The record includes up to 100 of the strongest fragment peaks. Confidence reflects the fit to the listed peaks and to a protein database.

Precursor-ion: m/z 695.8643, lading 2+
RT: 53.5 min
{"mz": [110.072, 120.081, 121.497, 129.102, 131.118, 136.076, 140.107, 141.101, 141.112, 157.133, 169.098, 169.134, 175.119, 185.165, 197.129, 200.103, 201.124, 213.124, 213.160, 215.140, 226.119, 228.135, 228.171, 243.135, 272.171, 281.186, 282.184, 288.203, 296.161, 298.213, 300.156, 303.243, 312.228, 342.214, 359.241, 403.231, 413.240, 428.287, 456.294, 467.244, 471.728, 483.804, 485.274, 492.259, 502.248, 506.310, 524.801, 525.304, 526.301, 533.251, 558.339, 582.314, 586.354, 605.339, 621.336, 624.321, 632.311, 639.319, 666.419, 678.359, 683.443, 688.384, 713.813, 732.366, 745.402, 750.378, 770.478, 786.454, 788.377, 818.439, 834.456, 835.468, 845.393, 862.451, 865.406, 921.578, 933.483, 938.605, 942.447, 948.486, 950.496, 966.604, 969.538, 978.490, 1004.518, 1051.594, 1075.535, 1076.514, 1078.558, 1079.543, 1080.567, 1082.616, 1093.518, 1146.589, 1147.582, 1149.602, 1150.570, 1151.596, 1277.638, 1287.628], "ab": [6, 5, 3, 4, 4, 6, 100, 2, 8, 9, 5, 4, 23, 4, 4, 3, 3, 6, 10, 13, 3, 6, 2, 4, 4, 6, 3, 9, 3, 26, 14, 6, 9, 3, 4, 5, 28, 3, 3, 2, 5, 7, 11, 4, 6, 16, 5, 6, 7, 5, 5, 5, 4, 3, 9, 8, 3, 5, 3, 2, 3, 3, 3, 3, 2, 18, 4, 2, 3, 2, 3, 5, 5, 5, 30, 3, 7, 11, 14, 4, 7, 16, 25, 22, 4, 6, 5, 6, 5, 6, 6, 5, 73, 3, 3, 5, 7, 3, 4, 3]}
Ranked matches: {"LK[+56.0262]DIDEDFK[+56.0262]R": "good"}
PTMs: propionylation on K2 and propionylation on K9 | Elemental formula: C62H99N15O21 | Theoretical neutral mass: 1389.7140 Da | Error: +0.0 ppm | Explained intensity: 34% | Cleavages seen: 9 of 9
Assignments: y1 = 175.119, y2 = 359.241, y3 = 506.310, y4 = 621.336, y5 = 750.378, y6 = 865.406, y7 = 978.490, y8 = 1093.518, y9 = 1277.638, y9^2 = 639.319, b2 = 298.213, b3 = 413.240, y2-NH3 = 342.214, y5-H2O = 732.366, b2-NH3 = 281.186, b5-NH3 = 624.321, F immonium = 120.081

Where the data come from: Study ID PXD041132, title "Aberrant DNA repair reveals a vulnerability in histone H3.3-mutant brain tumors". Organism of origin: Homo sapiens. Recorded for this sample: strain: U2OS; material: cells (histone gel bands from total extract). Digested with trypsin. Mass spectrometer: Q Exactive HF. Fragmentation method: HCD.